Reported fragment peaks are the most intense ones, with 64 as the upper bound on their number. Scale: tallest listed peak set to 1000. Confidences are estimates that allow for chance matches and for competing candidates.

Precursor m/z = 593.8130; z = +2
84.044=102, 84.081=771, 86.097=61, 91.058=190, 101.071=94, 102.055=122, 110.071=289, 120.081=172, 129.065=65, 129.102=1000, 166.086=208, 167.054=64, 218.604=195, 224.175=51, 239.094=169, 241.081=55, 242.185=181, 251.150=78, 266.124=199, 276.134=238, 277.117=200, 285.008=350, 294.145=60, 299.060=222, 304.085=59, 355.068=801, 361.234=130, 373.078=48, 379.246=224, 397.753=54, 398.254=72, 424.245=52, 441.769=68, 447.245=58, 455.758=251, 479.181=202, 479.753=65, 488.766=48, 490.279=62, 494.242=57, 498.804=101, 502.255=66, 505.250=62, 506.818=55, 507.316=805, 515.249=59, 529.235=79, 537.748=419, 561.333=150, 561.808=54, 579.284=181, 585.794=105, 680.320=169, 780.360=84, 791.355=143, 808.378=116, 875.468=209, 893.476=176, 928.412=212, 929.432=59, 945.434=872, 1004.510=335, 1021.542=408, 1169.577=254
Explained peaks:
166.086  y1 +F
294.145  y2 +Q
680.320  y5 +KEE
808.378  y6 +Q
945.434  y7 +H
242.185  b2 +KL
379.246  b3 +H
893.476  b7
447.245  b7++
1021.542  b8 +Q
276.134  y2-H2O
277.117  y2-NH3
791.355  y6-NH3
928.412  y7-NH3
224.175  b2-H2O
361.234  b3-H2O
490.279  b4-NH3
875.468  b7-H2O
1004.510  b8-NH3
84.044  Imm-E-H2O
84.081  Imm-K-NH3
86.097  Imm-L/I
101.071  Imm-Q
102.055  Imm-E
110.071  Imm-H
120.081  Imm-F
Best hit: KLHQKEEQF, 99%
Mods: none
Calculated monoisotopic mass: 1185.6142 Da
Matched intensity: 45%
Bond coverage: 5 of 8
Protein: CAP-Gly domain-containing linker protein 1 (CLIP1, P30622)
Location: 880-888
Measured neutral mass: 1185.611 Da
Residues the ladder does not order: K1-L2, K5-E7

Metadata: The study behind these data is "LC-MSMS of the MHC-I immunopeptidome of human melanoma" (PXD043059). Source species: Homo sapiens. There was no protease digestion in this experiment. Recorded on orbitrap.